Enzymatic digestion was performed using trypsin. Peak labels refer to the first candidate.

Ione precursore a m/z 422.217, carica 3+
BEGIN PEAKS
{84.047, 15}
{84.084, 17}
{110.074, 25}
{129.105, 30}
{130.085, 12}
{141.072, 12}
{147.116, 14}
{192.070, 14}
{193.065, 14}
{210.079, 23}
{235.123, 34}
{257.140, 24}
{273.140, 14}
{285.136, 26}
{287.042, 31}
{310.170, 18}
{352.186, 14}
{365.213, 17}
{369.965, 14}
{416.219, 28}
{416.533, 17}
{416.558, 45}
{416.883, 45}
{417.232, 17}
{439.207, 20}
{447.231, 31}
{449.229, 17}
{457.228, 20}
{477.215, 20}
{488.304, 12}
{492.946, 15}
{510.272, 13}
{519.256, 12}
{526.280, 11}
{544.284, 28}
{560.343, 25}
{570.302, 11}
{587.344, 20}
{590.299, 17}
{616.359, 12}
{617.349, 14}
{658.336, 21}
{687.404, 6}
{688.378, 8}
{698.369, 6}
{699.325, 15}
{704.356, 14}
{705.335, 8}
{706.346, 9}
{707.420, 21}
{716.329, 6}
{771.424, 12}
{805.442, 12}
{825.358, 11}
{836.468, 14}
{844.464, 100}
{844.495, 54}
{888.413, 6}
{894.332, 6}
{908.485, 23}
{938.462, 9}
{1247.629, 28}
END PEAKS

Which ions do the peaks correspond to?
110.074 -> imm(H), 129.105 -> y1-H2O, 130.085 -> y1-NH3, 147.116 -> y1, 352.186 -> b6-H2O++, 416.219 -> p-H2O+++, 447.231 -> y3, 477.215 -> b4-NH3, 519.256 -> y8++, 526.280 -> y4-H2O, 544.284 -> y4, 590.299 -> b5-NH3, 658.336 -> y5, 704.356 -> b6-NH3, 771.424 -> y6, 908.485 -> y7, 938.462 -> b8-NH3

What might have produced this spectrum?
1) QVEHLNPHYK: 99%

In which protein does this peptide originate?
Ribonuclease J (rnj, P56185, Helicobacter pylori), residues 123 to 132.